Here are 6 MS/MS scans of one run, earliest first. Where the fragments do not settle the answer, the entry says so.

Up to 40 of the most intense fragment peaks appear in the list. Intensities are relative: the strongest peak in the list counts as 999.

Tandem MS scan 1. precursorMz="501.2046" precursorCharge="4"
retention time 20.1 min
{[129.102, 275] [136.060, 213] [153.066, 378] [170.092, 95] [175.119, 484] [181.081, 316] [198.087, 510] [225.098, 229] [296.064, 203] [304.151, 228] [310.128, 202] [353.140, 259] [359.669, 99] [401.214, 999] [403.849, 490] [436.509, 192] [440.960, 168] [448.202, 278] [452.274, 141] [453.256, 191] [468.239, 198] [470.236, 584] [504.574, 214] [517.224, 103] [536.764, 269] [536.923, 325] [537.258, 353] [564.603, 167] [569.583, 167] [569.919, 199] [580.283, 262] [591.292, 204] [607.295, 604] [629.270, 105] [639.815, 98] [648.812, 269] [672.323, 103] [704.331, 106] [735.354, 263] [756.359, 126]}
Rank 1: NT(ph)PSQHSHSIQHS(ph)PER
Probability: 98%
Other contenders: none
Organism: Homo sapiens
Explained peaks: y1 = 175.119; y3 = 401.214; y5(2+) = 353.140; y8(2+) = 517.224; y10(2+) = 629.270; y14(3+) = 569.583; b2 = 296.064; y4-H3PO4 = 470.236; y5-H3PO4 = 607.295; y5-H3PO4(2+) = 304.151; y6-H3PO4 = 735.354; y8-H3PO4(2+) = 468.239; y9-H3PO4(2+) = 536.764; y10-H3PO4(2+) = 580.283; y11-H3PO4(2+) = 648.812; y13-H3PO4(2+) = 756.359; b2-H3PO4 = 198.087; int. HS = 225.098; y14(3+) iso1 = 569.919

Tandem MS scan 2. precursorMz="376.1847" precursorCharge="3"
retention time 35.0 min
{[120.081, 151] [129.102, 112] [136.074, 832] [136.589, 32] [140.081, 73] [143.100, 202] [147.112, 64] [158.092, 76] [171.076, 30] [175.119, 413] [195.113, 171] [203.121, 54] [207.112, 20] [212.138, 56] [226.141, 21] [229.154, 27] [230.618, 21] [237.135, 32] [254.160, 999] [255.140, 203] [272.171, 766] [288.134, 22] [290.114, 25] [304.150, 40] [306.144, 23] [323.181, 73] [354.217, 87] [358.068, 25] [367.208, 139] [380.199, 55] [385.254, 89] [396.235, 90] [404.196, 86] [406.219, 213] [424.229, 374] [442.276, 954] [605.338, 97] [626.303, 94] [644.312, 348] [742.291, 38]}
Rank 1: RPS(ph)TYGIPR
Probability: 75%
Other contenders: RPST(ph)YGIPR (20%)
Organism: Homo sapiens
Explained peaks for the first candidate: y1 = 175.119; y2 = 272.171; y2(2+) = 136.589; y3 = 385.254; y4 = 442.276; y5 = 605.338; b2 = 254.160; b6 = 742.291; y1-NH3 = 158.092; b2-NH3 = 237.135; b3-H3PO4 = 323.181; b4-H3PO4 = 424.229; b6-H3PO4 = 644.312; Imm-Y = 136.074

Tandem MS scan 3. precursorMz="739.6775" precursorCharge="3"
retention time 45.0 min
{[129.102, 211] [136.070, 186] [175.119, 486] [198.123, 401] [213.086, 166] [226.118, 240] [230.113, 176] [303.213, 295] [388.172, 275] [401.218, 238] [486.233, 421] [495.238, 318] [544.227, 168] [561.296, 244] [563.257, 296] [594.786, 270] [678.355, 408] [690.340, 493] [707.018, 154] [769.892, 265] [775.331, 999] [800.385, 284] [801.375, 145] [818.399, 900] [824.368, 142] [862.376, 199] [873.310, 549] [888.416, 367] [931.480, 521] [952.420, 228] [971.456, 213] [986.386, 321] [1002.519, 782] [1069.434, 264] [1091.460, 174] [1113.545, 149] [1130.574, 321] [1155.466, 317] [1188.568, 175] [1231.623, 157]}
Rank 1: RSYSS(ph)PDITQAIQEEEKR
Probability: 60%
Other contenders: RSYS(ph)SPDITQAIQEEEKR (25%); RS(ph)YSSPDITQAIQEEEKR (15%)
Organism: Homo sapiens
Explained peaks for the first candidate: y1 = 175.119; y2 = 303.213; y4 = 561.296; y5 = 690.340; y6 = 818.399; y7 = 931.480; y8 = 1002.519; y9 = 1130.574; y10 = 1231.623; b7 = 873.310; b8 = 986.386; b9(2+) = 544.227; y6-H2O = 800.385; y6-NH3 = 801.375; y9-NH3 = 1113.545; y13-H2O(2+) = 769.892; b5-H3PO4 = 563.257; b7-H3PO4 = 775.331; b7-H3PO4(2+) = 388.172; b8-H3PO4 = 888.416; b9-H2O = 1069.434; b9-H3PO4(2+) = 495.238; b11-H3PO4 = 1188.568; b11-H3PO4(2+) = 594.786; precursor-H3PO4(3+) = 707.018; int. PD = 213.086; int. TQ = 230.113

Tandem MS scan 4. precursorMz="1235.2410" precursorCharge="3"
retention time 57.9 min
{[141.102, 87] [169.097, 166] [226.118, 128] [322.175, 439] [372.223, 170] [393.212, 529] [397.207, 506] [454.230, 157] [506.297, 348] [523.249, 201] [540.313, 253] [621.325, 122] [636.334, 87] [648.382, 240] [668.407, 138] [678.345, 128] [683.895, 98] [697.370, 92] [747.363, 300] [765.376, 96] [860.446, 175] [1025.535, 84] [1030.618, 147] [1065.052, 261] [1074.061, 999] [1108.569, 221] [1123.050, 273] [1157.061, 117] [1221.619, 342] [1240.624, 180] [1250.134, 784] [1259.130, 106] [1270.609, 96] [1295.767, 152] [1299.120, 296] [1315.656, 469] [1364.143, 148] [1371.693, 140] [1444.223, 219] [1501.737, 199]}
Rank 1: (pyro)-QLPALDGSLMGPES(ph)PPAQEEEAPVS(ph)PHKKPAPQK
Probability: 90%
Other contenders: none
Organism: Homo sapiens
Explained peaks: y3 = 372.223; y5 = 540.313; y6 = 668.407; y9 = 1030.618; y12(2+) = 697.370; y20(2+) = 1123.050; b3 = 322.175; b4 = 393.212; b5 = 506.297; b6 = 621.325; b7 = 678.345; b8 = 765.376; y12-H3PO4 = 1295.767; y12-H3PO4(2+) = 648.382; y13-H3PO4(2+) = 683.895; y19-H3PO4(2+) = 1025.535; y20-H3PO4(2+) = 1074.061; y23-H3PO4(2+) = 1270.609; y24-H3PO4(2+) = 1299.120; b8-H2O = 747.363; b9-H2O = 860.446; int. PA-CO = 141.102; int. PA = 169.097; int. PQ = 226.118; int. PALD = 397.207; int. PALDG = 454.230; int. PPAQE = 523.249

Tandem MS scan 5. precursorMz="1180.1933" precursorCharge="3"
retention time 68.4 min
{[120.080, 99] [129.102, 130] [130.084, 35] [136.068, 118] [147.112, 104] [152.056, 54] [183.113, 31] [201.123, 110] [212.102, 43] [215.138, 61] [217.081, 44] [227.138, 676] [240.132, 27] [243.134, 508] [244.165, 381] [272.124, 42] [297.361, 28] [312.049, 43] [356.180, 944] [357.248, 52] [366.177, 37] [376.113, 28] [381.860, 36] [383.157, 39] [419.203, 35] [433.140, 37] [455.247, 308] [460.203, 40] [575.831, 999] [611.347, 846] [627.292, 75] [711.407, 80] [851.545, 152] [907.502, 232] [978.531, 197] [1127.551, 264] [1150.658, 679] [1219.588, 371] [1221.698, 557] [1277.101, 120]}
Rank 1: (ac)-ALEVGDMEDGQLSDSDS(ph)DMTVAPSDRPLQLPK
Probability: 35%
Other contenders: (ac)-ALEVGDMEDGQLS(ph)DSDSDMTVAPSDRPLQLPK (30%); (ac)-ALEVGDMEDGQLSDS(ph)DSDMTVAPSDRPLQLPK (25%)
Organism: Homo sapiens
Explained peaks for the first candidate: y1 = 147.112; y2 = 244.165; y3 = 357.248; y7 = 851.545; y10 = 1150.658; y10(2+) = 575.831; y11 = 1221.698; y11(2+) = 611.347; y13(2+) = 711.407; b2 = 227.138; b3 = 356.180; b4 = 455.247; b6 = 627.292; y1-H2O = 129.102; y1-NH3 = 130.084; y21-H3PO4(2+) = 1127.551; int. LS-H2O = 183.113; int. LS = 201.123; int. LE-CO = 215.138; int. LE = 243.134; int. VGD = 272.124; int. DME = 376.113; int. GDME = 433.140

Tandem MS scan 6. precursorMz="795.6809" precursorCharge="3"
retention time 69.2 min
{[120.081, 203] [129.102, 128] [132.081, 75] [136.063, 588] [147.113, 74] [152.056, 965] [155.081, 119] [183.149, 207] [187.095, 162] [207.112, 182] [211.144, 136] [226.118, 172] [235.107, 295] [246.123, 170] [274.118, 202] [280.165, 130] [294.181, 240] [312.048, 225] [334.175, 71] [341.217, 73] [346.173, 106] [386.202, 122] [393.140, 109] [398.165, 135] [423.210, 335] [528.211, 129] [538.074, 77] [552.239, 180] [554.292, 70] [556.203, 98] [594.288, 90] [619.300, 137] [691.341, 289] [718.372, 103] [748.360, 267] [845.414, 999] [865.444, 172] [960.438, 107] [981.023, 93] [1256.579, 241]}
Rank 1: SWPLS(ph)ISDSDSGLDPGPGAGDFK
Probability: 30%
Other contenders: SWPLSIS(ph)DSDSGLDPGPGAGDFK (20%); SWPLSISDSDS(ph)GLDPGPGAGDFK (20%); SWPLSISDS(ph)DSGLDPGPGAGDFK (20%)
Organism: Homo sapiens
Explained peaks for the first candidate: y1 = 147.113; y2 = 294.181; y6 = 594.288; y7 = 691.341; y7(2+) = 346.173; y8 = 748.360; y9 = 845.414; y9(2+) = 423.210; y10 = 960.438; b2 = 274.118; y1-H2O = 129.102; a2 = 246.123; int. PGA = 226.118; int. PGAGD = 398.165; Imm-F = 120.081

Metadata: Sample: Homo sapiens. Sample conditions: material: cancer cell line. Proteins were digested with trypsin. Run on Q Exactive Plus.